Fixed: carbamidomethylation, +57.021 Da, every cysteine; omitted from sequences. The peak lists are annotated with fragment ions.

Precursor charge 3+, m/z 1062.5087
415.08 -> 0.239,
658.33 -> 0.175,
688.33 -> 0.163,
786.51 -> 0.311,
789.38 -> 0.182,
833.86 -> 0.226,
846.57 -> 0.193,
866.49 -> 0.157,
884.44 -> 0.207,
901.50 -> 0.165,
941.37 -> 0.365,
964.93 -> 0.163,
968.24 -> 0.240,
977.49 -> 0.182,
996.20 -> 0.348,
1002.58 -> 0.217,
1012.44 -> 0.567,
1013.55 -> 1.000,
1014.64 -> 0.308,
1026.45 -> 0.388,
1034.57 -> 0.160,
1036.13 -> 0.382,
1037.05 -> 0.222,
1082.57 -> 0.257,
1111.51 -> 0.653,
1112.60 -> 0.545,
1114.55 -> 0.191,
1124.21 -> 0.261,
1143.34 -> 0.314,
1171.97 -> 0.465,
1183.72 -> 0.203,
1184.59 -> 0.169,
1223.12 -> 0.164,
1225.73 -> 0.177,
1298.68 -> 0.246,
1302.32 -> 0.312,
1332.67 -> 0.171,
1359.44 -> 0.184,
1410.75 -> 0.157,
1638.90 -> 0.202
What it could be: not identified
Observed mass: 3184.504 Da

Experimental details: The sample was obtained from Cutibacterium granulosum DSM 20700. Digestion was done with trypsin. MS/MS on Orbitrap Fusion Lumos, fragmentation by CID. Fragment masses are of low resolution, good to about 0.5 m/z.